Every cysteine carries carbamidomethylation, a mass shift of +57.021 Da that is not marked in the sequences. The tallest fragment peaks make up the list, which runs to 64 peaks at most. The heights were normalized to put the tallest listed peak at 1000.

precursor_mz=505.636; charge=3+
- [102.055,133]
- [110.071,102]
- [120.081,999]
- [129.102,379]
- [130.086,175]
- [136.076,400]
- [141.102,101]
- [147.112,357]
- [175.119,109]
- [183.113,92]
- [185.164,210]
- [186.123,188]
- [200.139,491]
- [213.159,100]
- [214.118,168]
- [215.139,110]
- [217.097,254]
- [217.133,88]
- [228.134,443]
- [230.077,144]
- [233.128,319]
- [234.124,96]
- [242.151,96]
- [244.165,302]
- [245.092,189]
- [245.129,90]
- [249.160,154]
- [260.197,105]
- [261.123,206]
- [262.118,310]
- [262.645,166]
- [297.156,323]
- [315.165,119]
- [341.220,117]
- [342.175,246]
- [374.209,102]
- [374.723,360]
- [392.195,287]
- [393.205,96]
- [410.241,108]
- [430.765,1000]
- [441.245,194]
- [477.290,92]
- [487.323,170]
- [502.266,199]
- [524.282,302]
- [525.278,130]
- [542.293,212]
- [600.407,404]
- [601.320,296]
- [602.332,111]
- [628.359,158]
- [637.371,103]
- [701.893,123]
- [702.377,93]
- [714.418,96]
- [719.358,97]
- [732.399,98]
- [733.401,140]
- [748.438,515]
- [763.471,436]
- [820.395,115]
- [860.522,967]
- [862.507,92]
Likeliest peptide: NINVTIPYIQVIK
Conf.: 0.99
Monoisotopic mass: 1513.8868 Da | Matched intensity: 60% | Order not shown by the fragments: N1-I2, Q10-V11
Fragment assignments: 430.77 [y7++], 860.52 [y7], 200.14 [a2], 228.13 [b2], 763.47 [y6], 600.41 [y5], 136.08 [immonium Y], 129.10 [y1-H2O], 147.11 [y1], 297.16 [int NVT-H2O], 233.13 [int PY-CO], 524.28 [b5-H2O], 244.17 [y4++], 342.18 [b3], 542.29 [b5], 185.16 [int VI-CO], 261.12 [int PY], 502.27 [int PYIQ], 441.25 [b4], 186.12 [int NV-CO], 130.09 [y1-NH3], 487.32 [y4], 214.12 [int NV], 315.17 [int NVT], 341.22 [int IQV], 215.14 [int TI], 260.20 [y2], 637.37 [b6-H2O], 374.21 [int IPY], 213.16 [int VI], 242.15 [int IQ], 714.42 [int PYIQVI]

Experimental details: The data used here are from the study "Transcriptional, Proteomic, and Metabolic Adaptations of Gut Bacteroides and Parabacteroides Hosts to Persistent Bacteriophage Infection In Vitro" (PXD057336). Digest: trypsin. Acquisition details: instrument Orbitrap Exploris 480, fragmentation HCD.